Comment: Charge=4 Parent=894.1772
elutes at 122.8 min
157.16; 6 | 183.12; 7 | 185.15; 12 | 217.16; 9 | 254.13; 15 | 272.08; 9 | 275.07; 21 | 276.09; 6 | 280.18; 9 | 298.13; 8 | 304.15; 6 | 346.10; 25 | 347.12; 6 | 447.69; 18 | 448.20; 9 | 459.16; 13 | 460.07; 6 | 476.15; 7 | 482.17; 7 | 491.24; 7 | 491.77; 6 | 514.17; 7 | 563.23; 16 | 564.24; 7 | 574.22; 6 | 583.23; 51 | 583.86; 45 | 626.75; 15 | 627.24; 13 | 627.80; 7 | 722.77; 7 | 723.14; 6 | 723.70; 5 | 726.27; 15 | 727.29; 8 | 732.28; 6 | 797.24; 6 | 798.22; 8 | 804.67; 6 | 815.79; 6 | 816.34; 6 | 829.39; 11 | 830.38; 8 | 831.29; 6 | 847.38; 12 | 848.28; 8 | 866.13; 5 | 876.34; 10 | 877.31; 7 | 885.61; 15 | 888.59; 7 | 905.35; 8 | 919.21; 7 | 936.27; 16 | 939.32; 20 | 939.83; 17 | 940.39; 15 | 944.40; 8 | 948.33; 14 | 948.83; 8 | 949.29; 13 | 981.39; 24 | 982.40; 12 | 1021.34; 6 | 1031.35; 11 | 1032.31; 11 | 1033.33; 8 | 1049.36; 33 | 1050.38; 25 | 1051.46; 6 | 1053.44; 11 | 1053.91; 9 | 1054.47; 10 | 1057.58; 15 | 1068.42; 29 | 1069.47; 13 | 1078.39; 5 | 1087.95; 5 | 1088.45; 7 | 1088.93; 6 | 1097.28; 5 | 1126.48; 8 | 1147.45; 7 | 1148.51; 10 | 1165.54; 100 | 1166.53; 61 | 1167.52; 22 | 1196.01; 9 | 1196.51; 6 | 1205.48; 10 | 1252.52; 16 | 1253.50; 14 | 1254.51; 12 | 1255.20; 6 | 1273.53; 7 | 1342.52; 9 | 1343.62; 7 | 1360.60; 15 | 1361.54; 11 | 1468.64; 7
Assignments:
y_11 1165.54
y_11 M+1 1166.53
y_11^2+ 583.23
b_9 1049.36
y_10 1068.42
b_9 M+1 1050.38
b_3 346.10
y_9 981.39
b_2 275.07
b_17-H2O^2+ 939.32
y_8^2+ 447.69
y_5 563.23
y_12 1252.52
b_8 936.27
y_12^2+ 626.75
y_6 726.27
b_17^2+ 948.33
b_4 459.16
y_10 M+1 1069.47
y_9 M+1 982.40
b_9-NH3 or y_20^2+ 1032.31
b_9-H2O 1031.35
b_19^2+ 1053.44
y_8-H2O 876.34
b_22^2+ or y_23-H2O^2+ 1205.48
b_22-H2O^2+ 1196.01
y_6 M+1 727.29
y_11-H2O 1147.45
y_4 476.15
y_8-H2O M+1 877.31
b_8-NH3 919.21
y_14 1468.64
y_9^2+ 491.24
y_5 M+1 564.24
a_9 1021.34
y_7 797.24
b_20-H2O^2+ 1087.95
Call: NC[+57.0215]ALSM[+15.9949]DQIPDLHSPLSPISESPSSPAYSTVTR
Posterior probability: 99%
Chemical formula: C151H241N41O55S2
Precursor error: +0.9 ppm
Matched intensity: 53%
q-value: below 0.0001
Protein: SH2 domain-containing protein 3C (Sh2d3c, Q9QZS8)
Position in protein: 387-419
Measured neutral mass: 3572.680 Da
Order taken from the database: N1-C2, S5-Q8, P10-S17, P18-I19, S20-E21, T30-R33

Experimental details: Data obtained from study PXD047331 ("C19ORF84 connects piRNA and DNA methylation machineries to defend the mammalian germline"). Sample organism: Mus musculus. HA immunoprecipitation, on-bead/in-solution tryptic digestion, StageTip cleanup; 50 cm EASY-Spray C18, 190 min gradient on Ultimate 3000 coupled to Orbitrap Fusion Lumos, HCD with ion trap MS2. Proteins were cut into peptides with trypsin. MS/MS on Orbitrap Fusion Lumos, fragmentation by HCD. Expect fragment mass errors of up to 0.5 m/z.